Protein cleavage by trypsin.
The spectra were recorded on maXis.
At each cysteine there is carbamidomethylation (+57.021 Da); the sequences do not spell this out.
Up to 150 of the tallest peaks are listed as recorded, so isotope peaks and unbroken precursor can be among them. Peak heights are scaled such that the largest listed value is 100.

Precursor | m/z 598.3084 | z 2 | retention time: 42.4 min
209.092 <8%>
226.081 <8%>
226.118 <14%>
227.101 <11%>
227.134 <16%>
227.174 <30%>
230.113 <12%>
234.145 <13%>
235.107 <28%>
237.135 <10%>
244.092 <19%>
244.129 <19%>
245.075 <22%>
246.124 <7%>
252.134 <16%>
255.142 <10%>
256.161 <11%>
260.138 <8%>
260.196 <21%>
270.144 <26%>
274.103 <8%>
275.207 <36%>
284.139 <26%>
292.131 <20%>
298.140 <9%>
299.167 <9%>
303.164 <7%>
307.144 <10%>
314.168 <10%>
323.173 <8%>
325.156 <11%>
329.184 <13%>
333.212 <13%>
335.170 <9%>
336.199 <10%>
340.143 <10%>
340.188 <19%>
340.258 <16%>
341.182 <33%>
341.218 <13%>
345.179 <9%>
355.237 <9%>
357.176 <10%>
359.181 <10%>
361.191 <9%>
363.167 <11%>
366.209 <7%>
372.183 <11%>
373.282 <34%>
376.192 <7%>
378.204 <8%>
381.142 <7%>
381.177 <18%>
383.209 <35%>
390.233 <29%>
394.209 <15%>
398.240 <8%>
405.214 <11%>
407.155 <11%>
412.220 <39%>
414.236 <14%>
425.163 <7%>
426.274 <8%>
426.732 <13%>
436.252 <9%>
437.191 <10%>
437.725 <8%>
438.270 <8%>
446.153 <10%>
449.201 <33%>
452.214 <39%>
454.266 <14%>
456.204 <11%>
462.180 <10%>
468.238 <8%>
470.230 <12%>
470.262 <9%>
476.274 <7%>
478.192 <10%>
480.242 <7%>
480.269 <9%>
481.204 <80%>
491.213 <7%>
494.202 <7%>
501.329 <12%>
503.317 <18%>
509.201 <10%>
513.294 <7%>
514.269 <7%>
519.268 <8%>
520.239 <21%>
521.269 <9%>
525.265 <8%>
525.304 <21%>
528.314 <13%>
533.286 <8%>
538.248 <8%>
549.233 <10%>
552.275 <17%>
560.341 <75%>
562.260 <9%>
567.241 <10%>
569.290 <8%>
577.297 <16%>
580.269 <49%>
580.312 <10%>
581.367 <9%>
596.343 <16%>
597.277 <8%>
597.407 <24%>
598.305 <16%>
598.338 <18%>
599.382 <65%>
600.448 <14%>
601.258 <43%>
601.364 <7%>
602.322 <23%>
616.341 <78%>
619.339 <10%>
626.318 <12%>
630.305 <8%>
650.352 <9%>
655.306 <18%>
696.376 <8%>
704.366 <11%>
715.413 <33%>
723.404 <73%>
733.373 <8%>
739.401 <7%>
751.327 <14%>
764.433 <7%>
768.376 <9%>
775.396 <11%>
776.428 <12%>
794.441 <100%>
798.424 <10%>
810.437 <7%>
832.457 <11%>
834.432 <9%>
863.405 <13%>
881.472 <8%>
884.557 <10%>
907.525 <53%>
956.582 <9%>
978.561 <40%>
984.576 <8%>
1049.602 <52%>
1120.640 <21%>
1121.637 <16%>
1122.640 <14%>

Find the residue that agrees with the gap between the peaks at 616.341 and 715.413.
The gap amounts to 99.072; the matching residue is valine (V) at residue mass 99.068.

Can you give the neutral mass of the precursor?
Using (m/z − 1.00728) × 2, the mass is 1194.602 Da.

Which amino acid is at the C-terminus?
K = lysine.

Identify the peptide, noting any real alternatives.
DEVHVPWVSK, 99%

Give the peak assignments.
y2 at 234.145 | y3 at 333.212 | y5 at 616.341 | y6 at 715.413 | y7 2+ at 426.732 | y8 2+ at 476.274 | b2 at 245.075 | b4 at 481.204 | b5 at 580.269 | b7 at 863.405 | b9 2+ at 525.265 | b5-H2O at 562.260 | a5 at 552.275 | precursor 2+ at 598.305

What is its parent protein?
DExH-box ATP-dependent RNA helicase DExH12 (BRR2A, Q9SYP1), residues 468 to 477; it is shared, with other genes numbering 8.